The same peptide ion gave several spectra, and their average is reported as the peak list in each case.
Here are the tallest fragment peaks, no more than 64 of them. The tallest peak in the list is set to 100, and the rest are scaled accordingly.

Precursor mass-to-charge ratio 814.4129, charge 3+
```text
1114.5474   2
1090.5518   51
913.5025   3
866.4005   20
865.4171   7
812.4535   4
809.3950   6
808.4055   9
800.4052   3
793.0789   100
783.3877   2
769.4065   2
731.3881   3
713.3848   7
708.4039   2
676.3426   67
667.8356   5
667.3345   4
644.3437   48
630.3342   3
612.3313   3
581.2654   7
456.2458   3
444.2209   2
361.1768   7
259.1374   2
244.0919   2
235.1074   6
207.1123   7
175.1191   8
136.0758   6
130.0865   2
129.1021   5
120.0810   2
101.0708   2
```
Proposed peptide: GRTEVAVVYDPM(+15.99)RNELFTATR
Probability correct: 90%
Mods: oxidation on M12
Elemental formula: C105H169N31O34S
Matched intensity: 78%
Annotation:
```text
1114.5474   2 = y19(2+)
1090.5518   51 = b10
913.5025   3 = none
866.4005   20 = none
865.4171   7 = none
812.4535   4 = b8
809.3950   6 = none
808.4055   9 = prec-H2O(3+)
800.4052   3 = none
793.0789   100 = prec-CH4SO(3+)
783.3877   2 = none
769.4065   2 = none
731.3881   3 = none
713.3848   7 = b7
708.4039   2 = y6
676.3426   67 = y11(2+)
667.8356   5 = y11-H2O(2+) isotope
667.3345   4 = y11-H2O(2+)
644.3437   48 = y11-CH4SO(2+)
630.3342   3 = none
612.3313   3 = none
581.2654   7 = none
456.2458   3 = none
444.2209   2 = b4
361.1768   7 = none
259.1374   2 = y2-NH3
244.0919   2 = int. NE
235.1074   6 = none
207.1123   7 = none
175.1191   8 = y1
136.0758   6 = Imm-Y
130.0865   2 = none
129.1021   5 = none
120.0810   2 = Imm-F
101.0708   2 = none
```

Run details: The sample derives from Escherichia coli. For these spectra the fragmentation method was HCD.